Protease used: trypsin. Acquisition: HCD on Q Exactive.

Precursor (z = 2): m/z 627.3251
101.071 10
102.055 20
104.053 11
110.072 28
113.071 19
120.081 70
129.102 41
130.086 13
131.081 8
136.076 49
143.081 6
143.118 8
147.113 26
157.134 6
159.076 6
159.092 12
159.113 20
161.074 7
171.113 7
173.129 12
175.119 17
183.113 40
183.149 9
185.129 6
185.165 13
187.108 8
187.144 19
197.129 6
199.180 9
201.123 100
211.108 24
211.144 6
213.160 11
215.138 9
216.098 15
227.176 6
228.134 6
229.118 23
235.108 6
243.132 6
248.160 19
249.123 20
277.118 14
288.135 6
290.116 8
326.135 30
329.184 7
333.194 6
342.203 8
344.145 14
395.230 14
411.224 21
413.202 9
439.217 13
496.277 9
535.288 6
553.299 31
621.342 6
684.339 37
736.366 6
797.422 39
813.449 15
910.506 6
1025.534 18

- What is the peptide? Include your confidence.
  1. EVDILMGTFTK (99%)

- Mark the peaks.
  147.113 -> y1, 248.160 -> y2, 395.230 -> y3, 496.277 -> y4, 553.299 -> y5, 684.339 -> y6, 797.422 -> y7, 910.506 -> y8, 1025.534 -> y9, 229.118 -> b2, 344.145 -> b3, 129.102 -> y1-H2O, 130.086 -> y1-NH3, 535.288 -> y5-H2O, 211.108 -> b2-H2O, 326.135 -> b3-H2O, 439.217 -> b4-H2O, 102.055 -> a1, 201.123 -> a2, 131.081 -> internal GT-CO, 159.076 -> internal GT, 199.180 -> internal IL-CO, 227.176 -> internal IL, 249.123 -> internal TF, 290.116 -> internal MGT, 342.203 -> internal DIL, 104.053 -> Imm-M, 120.081 -> Imm-F

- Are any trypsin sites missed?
  Zero missed sites.

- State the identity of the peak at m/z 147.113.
  m/z 147.113 = y1; the last residue (K), charge 1+.